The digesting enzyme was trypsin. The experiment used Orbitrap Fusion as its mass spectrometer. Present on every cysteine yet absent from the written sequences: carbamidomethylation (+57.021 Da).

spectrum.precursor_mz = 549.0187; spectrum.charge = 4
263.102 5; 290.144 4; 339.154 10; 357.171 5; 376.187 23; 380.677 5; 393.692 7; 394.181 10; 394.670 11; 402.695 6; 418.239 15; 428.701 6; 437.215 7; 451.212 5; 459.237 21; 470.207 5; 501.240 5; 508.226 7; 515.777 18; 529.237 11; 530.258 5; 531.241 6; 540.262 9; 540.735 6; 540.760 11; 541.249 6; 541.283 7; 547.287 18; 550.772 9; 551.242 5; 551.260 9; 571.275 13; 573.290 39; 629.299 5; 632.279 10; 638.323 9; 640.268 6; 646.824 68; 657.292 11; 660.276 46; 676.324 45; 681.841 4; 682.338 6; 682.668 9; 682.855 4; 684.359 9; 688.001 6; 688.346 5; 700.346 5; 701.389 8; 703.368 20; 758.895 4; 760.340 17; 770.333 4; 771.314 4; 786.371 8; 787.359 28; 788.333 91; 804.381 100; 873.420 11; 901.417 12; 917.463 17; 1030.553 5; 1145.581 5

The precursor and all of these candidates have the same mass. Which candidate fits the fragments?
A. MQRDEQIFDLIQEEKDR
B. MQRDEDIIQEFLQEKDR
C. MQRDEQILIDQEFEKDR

Final answer: A, MQRDEQIFDLIQEEKDR. Per candidate, the matched b and y ions number 19 for A, 7 for B and 12 for C.

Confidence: confident
Peak assignments:
mz,ion
804.381,y6
788.333,b6
646.824,y10++
660.276,b5
676.324,y5
573.290,y9++
787.359,y6-NH3
376.187,int. IFD
459.237,y7++
703.368,y11++
515.777,y8++
547.287,y4
917.463,y7
760.340,a6
418.239,y3
901.417,b7
394.670,b6++
529.237,int. QRDE
873.420,a7
394.181,y6-NH3++
632.279,a5
786.371,y6-H2O
393.692,y6-H2O++
402.695,y6++
1030.553,y8
530.258,y4-NH3
451.212,b7++
1145.581,y9
263.102,int. FD
771.314,b6-NH3
290.144,y2